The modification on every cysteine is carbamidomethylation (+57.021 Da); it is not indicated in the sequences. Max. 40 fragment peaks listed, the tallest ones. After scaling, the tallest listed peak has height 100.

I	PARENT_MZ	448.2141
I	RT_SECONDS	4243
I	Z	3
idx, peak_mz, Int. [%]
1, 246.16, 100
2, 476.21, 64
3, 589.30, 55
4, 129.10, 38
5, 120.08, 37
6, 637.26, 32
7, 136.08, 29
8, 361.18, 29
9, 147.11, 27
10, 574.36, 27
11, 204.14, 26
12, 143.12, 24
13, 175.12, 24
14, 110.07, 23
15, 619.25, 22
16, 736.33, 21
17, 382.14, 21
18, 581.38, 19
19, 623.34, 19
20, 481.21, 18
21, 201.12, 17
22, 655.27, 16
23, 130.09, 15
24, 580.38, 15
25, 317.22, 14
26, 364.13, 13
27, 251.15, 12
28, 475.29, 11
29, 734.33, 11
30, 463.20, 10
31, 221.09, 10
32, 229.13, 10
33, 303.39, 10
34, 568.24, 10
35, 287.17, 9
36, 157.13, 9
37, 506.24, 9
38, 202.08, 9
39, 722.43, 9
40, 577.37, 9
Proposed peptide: EDHVSSVLDDAR - almost certain, 99%
Mods: none
Molecular formula: C54H87N17O23
Theoretical neutral mass: 1341.6161 Da
Precursor error: +3.3 ppm
Matched intensity: 50%
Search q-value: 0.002
Source protein: V-type proton ATPase subunit E (Vha26, P54611)
Organism: Drosophila melanogaster
Observed mass: 1341.620 Da
Fragment assignments: immonium H (110.07), y1 (175.12), y2-17 (229.13), y2 (246.16), y3 (361.18), b3-18 (364.13), b3 (382.14), b4-18 (463.20), y4 (476.21), b4 (481.21), b5 (568.24), y5 (589.30), b6-18 (637.26), b6 (655.27), b7-18 (736.33)

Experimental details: Sample: Drosophila melanogaster. enzyme=trypsin. Fragmented using HCD.